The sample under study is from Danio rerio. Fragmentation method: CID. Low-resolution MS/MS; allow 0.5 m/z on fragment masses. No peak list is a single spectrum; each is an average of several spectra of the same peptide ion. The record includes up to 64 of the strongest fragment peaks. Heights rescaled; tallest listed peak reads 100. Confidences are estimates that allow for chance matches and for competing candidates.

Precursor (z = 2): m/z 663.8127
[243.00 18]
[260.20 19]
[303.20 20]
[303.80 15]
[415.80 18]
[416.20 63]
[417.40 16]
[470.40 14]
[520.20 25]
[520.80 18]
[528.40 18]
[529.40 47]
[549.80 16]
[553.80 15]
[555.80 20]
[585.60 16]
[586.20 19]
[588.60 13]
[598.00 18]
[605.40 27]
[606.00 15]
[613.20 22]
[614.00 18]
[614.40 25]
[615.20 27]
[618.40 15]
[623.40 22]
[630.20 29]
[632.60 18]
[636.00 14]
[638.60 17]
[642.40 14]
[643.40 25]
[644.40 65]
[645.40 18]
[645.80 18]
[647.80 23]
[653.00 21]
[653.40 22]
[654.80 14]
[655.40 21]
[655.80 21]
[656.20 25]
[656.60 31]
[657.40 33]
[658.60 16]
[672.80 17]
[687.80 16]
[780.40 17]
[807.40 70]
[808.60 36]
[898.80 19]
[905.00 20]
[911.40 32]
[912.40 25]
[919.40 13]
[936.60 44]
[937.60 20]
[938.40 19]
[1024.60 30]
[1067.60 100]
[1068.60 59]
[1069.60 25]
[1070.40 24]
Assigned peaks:
b2: 260.20
y2: 303.20
y3: 416.20
y3 iso1: 417.40
b4: 520.20
y4: 529.40
y9++: 614.40
y5: 644.40
y5 iso1: 645.40
parent-H2O++: 654.80
b6-H2O: 780.40
y6: 807.40
y6 iso1: 808.60
b7: 911.40
y7: 936.60
y7 iso1: 937.60
b8: 1024.60
y8: 1067.60
y8 iso1: 1068.60
Proposed sequence: VC[Carbamidomethyl]MEYDIIQR, probability 0.99
Modifications: carbamidomethylation on C2
Theoretical neutral mass: 1325.6108 Da
Matched intensity: 45%
Bonds covered: 8 of 9
Order not fixed by the main ion series: Q9-R10